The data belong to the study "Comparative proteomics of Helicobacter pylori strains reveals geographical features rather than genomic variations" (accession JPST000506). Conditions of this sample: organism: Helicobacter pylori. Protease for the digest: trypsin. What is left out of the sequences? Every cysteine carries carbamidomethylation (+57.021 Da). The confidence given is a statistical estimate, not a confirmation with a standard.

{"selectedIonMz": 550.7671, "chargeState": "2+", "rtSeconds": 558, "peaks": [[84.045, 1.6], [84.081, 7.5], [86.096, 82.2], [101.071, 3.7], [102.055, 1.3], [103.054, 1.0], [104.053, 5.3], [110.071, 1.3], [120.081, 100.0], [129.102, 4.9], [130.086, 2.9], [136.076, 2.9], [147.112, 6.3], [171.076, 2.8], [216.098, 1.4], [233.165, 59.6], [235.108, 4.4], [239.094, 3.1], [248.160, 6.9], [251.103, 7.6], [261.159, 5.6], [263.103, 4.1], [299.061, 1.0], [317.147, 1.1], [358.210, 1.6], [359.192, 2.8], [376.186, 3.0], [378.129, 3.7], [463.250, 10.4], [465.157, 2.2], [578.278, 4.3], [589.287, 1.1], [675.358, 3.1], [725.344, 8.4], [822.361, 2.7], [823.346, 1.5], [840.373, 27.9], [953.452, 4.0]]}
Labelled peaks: y1 = 147.112, y2 = 248.160, y4 = 463.250, y5 = 578.278, y6 = 725.344, y7 = 840.373, y8 = 953.452, b2 = 261.159, b3 = 376.186, y1-H2O = 129.102, y1-NH3 = 130.086, y3-H2O = 358.210, y3-NH3 = 359.192, y7-H2O = 822.361, y7-NH3 = 823.346, a2 = 233.165, internal-SQ = 216.098, internal-DF-CO = 235.108, internal-DF = 263.103, internal-SQT = 317.147, internal-DFD = 378.129, internal-DFDS = 465.157, immonium Q-NH3 = 84.045, immonium K-NH3 = 84.081, immonium L/I = 86.096, immonium Q = 101.071, immonium F = 120.081
Call: FIDFDSQTK (99%)
PTMs: none; Theoretical neutral mass: 1099.5186 Da; Precursor mass error: +1.0 ppm; Intensity explained: 92%; Bond coverage: 7 of 8; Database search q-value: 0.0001; Observed mass: 1099.520 Da; Order taken from the database: S6-Q7